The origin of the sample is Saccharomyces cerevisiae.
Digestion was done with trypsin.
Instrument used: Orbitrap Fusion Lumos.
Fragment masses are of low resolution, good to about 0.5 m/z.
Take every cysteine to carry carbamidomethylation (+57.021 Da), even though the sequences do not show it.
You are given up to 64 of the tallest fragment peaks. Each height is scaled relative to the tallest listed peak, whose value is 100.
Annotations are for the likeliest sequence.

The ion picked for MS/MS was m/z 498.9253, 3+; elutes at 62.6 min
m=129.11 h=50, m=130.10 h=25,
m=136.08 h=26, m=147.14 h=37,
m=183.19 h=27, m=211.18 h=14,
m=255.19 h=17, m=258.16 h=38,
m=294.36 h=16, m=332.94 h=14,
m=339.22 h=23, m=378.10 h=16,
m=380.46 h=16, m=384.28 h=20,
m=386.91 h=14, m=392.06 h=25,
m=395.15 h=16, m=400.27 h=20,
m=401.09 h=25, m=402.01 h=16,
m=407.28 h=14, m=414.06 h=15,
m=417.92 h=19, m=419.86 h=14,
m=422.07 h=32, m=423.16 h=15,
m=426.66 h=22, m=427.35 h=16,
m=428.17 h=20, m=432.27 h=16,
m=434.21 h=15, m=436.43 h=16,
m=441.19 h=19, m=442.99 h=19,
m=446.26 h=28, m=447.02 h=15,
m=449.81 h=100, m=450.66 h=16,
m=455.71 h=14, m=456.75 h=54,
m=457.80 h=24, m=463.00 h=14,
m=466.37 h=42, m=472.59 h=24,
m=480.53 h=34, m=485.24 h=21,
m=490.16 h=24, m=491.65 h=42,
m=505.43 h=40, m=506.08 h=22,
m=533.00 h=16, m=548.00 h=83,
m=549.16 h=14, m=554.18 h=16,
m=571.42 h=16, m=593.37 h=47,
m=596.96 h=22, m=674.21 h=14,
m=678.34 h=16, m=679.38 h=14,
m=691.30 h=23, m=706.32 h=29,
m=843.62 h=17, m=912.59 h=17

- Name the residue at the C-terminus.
  K, that is, lysine.

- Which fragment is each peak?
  {"a1 or y1-H2O": 129.11, "y1": 147.14, "b2": 258.16, "y6^2+": 395.15, "b7^2+": 422.07, "b4": 446.26, "b8-H3PO4^2+": 456.75, "precursor-H3PO4^3+": 466.37, "y4": 485.24, "b9-H3PO4^2+": 505.43, "b9^2+": 554.18, "b5": 593.37, "b6": 706.32}

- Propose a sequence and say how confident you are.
  RTSTFLHS[Phospho]PIQK - 0.99

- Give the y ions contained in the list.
  y1, y4 and y6.

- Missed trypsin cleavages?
  1 left uncut: after R1.